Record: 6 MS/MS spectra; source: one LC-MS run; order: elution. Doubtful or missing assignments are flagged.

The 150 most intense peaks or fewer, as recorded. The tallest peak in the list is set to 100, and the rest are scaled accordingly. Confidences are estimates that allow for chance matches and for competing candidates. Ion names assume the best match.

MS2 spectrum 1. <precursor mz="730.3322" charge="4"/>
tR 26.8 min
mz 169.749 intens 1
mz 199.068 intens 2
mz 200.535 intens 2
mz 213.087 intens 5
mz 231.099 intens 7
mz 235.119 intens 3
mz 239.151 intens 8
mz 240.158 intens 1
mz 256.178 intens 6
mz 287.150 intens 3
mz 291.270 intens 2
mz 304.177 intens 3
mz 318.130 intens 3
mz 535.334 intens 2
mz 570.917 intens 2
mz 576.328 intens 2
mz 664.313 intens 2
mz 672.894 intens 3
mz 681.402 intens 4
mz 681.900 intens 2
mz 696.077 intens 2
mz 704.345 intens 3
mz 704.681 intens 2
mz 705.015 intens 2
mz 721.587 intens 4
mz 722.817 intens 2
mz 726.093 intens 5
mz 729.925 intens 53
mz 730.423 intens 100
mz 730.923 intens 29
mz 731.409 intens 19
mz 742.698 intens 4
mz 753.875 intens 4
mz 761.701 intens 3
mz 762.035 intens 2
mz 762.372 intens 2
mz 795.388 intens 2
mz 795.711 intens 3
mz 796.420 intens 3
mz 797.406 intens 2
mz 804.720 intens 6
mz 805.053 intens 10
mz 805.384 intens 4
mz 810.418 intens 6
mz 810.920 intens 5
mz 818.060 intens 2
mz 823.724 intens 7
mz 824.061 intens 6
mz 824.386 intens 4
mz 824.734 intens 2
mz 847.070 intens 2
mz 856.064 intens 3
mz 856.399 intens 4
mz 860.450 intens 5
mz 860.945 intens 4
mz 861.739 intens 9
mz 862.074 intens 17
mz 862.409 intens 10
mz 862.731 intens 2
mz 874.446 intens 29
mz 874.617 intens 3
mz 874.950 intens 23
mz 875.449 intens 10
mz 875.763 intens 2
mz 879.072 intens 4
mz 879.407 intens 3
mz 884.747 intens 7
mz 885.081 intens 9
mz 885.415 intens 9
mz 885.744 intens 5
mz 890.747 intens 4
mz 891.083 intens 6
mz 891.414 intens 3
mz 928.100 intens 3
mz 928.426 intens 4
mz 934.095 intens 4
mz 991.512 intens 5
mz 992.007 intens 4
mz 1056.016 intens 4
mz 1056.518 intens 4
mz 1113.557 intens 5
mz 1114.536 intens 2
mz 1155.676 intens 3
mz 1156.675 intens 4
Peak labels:
y2-H2O	231.10
int(PH)	235.12
b2-NH3	239.15
b2	256.18
y3-H2O	318.13
b17³⁺	704.35
b17³⁺ M+1	704.68
b17³⁺ M+2	705.02
precursor-NH3⁴⁺	726.09
b18³⁺	742.70
b12²⁺	753.88
b19³⁺	761.70
b19³⁺ M+1	762.04
b19³⁺ M+2	762.37
b20³⁺	804.72
b20³⁺ M+1	805.05
b20³⁺ M+2	805.38
b13²⁺	810.42
b13²⁺ M+1	810.92
b21³⁺	823.72
b21³⁺ M+1	824.06
b22³⁺	861.74
b22³⁺ M+1	862.07
b22³⁺ M+2	862.41
b14²⁺	874.45
b14²⁺ M+1	874.95
b14²⁺ M+2	875.45
b23³⁺	890.75
b23³⁺ M+1	891.08
b23³⁺ M+2	891.41
b16²⁺	991.51
b16²⁺ M+1	992.01
b17²⁺	1056.02
b17²⁺ M+1	1056.52
b18²⁺	1113.56
What it could be:
  VRPPQEEQEREQLQPHEN(deam)GEGNSET - fair, 80%
  VRPPQEEQEREQLQPHENGEGN(deam)SET - speculative, 15%
From protein: Integrin alpha-V (ITGAV, P06756)
Organism: Homo sapiens

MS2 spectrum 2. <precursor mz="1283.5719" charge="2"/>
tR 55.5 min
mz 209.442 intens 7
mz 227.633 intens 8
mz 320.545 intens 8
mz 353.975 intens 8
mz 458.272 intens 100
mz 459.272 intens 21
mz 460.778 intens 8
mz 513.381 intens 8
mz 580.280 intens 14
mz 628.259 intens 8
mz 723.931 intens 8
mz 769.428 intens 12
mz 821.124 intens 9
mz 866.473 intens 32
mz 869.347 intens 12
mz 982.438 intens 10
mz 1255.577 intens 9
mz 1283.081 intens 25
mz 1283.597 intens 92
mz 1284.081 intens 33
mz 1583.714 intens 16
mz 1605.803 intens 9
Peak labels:
y4	458.27
y4 M+1	459.27
b6	580.28
y7	769.43
y8	866.47
b8	869.35
b9	982.44
y11	1255.58
precursor²⁺	1283.08
y14	1583.71
What it could be:
  GTQGVHC(cam)EINVDDC(cam)NPPVDPVSR via the M+1 peak - good, 90%
PTMs: carbamidomethylation on C7 and carbamidomethylation on C14
From protein: Neurogenic locus notch homolog protein 1 (NOTCH1, P46531)
Organism: Homo sapiens

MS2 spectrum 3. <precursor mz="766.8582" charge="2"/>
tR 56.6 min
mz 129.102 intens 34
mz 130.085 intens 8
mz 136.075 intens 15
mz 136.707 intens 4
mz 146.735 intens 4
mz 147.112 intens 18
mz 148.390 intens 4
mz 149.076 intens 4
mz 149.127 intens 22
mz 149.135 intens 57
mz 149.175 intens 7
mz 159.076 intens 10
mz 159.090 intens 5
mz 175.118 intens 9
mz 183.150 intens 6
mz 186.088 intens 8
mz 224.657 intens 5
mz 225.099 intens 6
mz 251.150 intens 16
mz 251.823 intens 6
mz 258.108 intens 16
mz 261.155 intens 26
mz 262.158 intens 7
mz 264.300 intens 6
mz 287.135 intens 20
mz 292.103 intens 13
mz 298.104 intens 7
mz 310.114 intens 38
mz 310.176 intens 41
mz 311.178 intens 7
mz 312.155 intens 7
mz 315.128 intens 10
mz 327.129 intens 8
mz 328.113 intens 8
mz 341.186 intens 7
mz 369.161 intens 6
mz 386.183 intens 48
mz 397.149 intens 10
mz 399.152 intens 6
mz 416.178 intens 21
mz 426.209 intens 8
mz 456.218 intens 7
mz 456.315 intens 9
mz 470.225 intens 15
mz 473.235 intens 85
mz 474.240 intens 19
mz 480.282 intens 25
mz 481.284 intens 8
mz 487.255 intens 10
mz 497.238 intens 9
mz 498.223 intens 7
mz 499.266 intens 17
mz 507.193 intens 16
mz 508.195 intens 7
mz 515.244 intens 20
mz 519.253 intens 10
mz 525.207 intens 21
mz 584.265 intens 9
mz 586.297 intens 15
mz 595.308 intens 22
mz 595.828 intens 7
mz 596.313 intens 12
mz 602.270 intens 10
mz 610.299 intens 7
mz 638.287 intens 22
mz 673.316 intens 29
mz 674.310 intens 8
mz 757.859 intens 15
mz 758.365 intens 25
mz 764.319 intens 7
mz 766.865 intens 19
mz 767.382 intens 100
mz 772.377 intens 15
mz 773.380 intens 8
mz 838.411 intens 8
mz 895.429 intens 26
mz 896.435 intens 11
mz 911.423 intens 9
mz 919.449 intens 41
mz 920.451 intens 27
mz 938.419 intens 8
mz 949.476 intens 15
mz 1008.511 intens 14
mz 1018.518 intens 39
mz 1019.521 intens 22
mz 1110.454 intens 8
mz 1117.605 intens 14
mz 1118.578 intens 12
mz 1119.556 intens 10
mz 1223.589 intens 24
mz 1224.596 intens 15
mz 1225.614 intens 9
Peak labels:
y1-H2O	129.10
y1-NH3	130.09
immonium Y	136.08
y1	147.11
immonium W	159.09
b3-H2O	292.10
b3	310.11
y2	310.18
y2 M+1	311.18
b4	397.15
y4	480.28
y4 M+1	481.28
b5-H2O	507.19
b5-H2O M+1	508.20
b5	525.21
y5	595.31
y5 M+1	596.31
b6	638.29
precursor-H2O²⁺	757.86
precursor-H2O²⁺ M+1	758.37
y7	838.41
y8	895.43
y8 M+1	896.44
b9	938.42
y9	1008.51
b11	1110.45
y10-NH3	1119.56
y11	1223.59
y11 M+1	1224.60
What it could be:
  DGHSQLGGWN(deam)GIYK - firm, 99%
PTMs: deamidation on N10
Error: -2.4 ppm
From protein: Arylsulfatase D (ARSD, P51689)
Organism: Homo sapiens

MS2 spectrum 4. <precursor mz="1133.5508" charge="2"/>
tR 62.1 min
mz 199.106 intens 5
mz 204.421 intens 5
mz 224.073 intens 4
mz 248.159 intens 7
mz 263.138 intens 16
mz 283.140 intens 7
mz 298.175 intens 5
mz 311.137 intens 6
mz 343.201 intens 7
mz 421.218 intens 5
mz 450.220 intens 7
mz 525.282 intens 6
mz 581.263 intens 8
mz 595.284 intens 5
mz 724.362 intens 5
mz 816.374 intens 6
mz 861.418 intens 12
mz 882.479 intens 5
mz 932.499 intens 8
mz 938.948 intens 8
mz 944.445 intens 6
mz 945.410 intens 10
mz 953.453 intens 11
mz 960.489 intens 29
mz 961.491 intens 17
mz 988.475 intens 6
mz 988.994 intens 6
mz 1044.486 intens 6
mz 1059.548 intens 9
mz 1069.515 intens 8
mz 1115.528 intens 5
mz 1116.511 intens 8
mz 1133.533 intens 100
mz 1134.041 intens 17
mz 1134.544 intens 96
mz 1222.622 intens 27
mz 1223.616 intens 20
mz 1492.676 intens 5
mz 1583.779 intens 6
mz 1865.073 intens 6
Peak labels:
y2	263.14
b4	343.20
int(PSHV)	421.22
b9	816.37
y8	882.48
b19-NH3²⁺	944.45
b10	945.41
y18-H2O²⁺	953.45
b11	1044.49
y11	1222.62
y11 M+1	1223.62
b16	1583.78
What it could be:
  AALSASEGEEVPQDKAPSHVPF - good, 90%
PTMs: none
Error: -1.9 ppm
From protein: Apoptosis-inducing factor 1, mitochondrial (AIFM1, O95831)
Organism: Homo sapiens

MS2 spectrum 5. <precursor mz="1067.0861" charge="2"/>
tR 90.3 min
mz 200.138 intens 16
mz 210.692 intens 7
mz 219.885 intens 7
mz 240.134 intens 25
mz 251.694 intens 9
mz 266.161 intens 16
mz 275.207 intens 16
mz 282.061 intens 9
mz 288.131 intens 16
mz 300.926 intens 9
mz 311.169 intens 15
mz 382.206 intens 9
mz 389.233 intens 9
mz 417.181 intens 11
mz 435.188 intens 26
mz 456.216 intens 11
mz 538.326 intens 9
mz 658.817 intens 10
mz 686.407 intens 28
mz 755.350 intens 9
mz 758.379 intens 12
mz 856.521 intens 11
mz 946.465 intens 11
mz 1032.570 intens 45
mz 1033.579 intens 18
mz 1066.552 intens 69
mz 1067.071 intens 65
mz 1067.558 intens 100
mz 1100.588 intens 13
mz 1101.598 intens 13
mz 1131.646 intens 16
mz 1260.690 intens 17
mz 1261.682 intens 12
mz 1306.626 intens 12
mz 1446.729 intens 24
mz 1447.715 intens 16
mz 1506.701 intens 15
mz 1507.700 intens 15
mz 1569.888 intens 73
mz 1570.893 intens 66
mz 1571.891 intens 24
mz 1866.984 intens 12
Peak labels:
y2	275.21
b3-H2O	288.13
b4-H2O	417.18
b4	435.19
int(PVIEV)	538.33
y9	1032.57
y9 M+1	1033.58
b10	1100.59
b10 M+1	1101.60
y10	1131.65
y11	1260.69
y14	1569.89
y14 M+1	1570.89
y14 M+2	1571.89
What it could be:
  FSAEKPVIEVPSMTILDKK via the M+1 peak - good, 90%
PTMs: none
From protein: Volume-regulated anion channel subunit LRRC8D (LRRC8D, Q7L1W4)
Organism: Homo sapiens

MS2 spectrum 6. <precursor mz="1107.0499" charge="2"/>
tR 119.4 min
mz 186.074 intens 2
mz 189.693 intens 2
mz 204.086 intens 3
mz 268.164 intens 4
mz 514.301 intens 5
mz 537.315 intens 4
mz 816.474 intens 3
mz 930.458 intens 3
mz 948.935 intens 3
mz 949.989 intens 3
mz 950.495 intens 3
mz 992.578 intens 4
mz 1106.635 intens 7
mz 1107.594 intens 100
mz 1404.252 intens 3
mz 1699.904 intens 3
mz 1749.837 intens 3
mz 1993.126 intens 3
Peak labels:
b3	268.16
y5	514.30
y9	930.46
y16	1749.84
What it could be:
  PGLPVTFIDEVDSEEAPQAAK - tentative, 60%

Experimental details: The sample analysed here came from Homo sapiens. Conditions of this sample: material: retinal pigment epithelium, organelle-enriched fraction; clinical group: early AMD (Minnesota Grading System stage 2). For digestion, trypsin was used. Source instrument: Orbitrap Fusion Lumos.